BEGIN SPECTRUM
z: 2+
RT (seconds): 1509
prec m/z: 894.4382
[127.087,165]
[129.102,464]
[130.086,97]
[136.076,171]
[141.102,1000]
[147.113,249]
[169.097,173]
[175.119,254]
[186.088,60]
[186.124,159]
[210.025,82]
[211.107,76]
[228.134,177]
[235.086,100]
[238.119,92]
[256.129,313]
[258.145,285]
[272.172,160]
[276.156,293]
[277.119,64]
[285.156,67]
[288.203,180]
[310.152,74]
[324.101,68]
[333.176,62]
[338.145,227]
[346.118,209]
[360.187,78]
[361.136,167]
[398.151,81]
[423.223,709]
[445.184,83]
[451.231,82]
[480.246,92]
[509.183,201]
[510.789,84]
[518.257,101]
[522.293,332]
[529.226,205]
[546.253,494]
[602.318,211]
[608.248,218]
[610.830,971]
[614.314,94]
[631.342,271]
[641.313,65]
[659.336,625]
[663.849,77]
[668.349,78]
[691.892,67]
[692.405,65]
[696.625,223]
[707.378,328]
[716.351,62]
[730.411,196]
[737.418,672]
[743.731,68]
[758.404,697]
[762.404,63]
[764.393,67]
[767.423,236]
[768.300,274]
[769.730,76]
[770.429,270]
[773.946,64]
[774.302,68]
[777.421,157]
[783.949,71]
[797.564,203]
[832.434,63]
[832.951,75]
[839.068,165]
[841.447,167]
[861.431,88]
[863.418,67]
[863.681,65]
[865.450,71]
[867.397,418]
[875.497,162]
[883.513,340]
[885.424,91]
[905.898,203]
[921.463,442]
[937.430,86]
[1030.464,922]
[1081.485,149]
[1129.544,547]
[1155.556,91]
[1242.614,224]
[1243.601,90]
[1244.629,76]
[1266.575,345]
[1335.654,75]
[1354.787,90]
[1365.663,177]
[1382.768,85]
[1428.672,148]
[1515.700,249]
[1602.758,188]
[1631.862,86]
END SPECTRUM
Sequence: K(+57.02)SSGEIVYC(+57.02)GQVFEK (0.50); else (+57.02)-KSSGEIVYC(+57.02)GQVFEK (0.40)
The doubt is over which residue is modified.
Source protein: Large ribosomal subunit protein eL20 (RPL18A, Q02543); Species: Homo sapiens; Observed mass: 1786.862 Da
Annotated peaks, assuming the first: 129.102 y1-H2O, 130.086 y1-NH3, 136.076 imm. Y, 147.113 y1, 186.088 internal GQ, 228.134 internal QV, 256.129 b2-NH3, 258.145 y2-H2O, 276.156 y2, 277.119 internal FE, 285.156 internal GQV, 324.101 internal YC(+57.02), 346.118 internal C(+57.02)GQ, 360.187 b3, 361.136 internal SSGE, 423.223 y3, 445.184 internal C(+57.02)GQV, 509.183 internal YC(+57.02)GQ, 518.257 a5, 522.293 y4, 529.226 b5-NH3, 546.253 b5, 631.342 a6, 641.313 b6-H2O, 659.336 b6, 707.378 y6, 730.411 a7, 758.404 b7, 867.397 y7, 885.424 parent-H2O++, 921.463 b8, 1030.464 y8, 1081.485 b9, 1129.544 y9, 1242.614 y10, 1266.575 b11, 1365.663 b12, 1428.672 y12, 1515.700 y13, 1602.758 y14

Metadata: The sample was taken from Homo sapiens. Recorded for this sample: strain: HEK293T; material: cells; treatment: paclitaxel (mitotic arrest); time: mitosis; medium: DMEM with 10% fetal bovine serum; extract: anti-FLAG immunoprecipitation, in-gel digest. Proteins were cut into peptides with trypsin. Fragmentation was carried out by HCD, with Q Exactive HF as the instrument.